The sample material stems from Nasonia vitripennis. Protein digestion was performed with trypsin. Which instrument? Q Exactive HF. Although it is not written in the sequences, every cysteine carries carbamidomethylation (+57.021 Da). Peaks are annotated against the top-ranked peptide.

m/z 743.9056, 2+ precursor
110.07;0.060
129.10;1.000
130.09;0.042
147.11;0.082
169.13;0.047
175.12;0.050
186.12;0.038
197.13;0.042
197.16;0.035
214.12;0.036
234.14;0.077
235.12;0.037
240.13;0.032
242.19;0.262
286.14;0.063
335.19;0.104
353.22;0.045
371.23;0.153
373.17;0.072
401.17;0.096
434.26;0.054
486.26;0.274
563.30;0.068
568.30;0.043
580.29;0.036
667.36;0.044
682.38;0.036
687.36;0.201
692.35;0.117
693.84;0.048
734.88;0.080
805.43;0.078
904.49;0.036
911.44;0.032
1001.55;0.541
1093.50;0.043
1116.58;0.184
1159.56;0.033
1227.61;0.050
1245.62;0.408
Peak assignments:
- y1-H2O, 129.10
- y1-NH3, 130.09
- y1, 147.11
- internal PV-CO, 169.13
- internal PV, 197.13
- y2, 234.14
- b2, 242.19
- y3, 335.19
- b3-H2O, 353.22
- b3, 371.23
- internal KED, 373.17
- y4, 434.26
- b4, 486.26
- y5, 563.30
- b10-NH3 2+, 568.30
- internal PVIEEV, 667.36
- b6, 682.38
- y12 2+, 687.36
- y6, 692.35
- y7, 805.43
- y8, 904.49
- y9, 1001.55
- y10, 1116.58
- y11-H2O, 1227.61
- y11, 1245.62
Peptide: LKEDPVIEEVTSK
Probability correct: 99%
Next best: -
Chemical formula: C65H111N15O24 | Matched intensity: 85% | Protein: Thioredoxin domain-containing protein (100118209, A0A7M7H2L4) | Species: Nasonia vitripennis | Observed mass: 1485.797 Da | Order taken from the database: none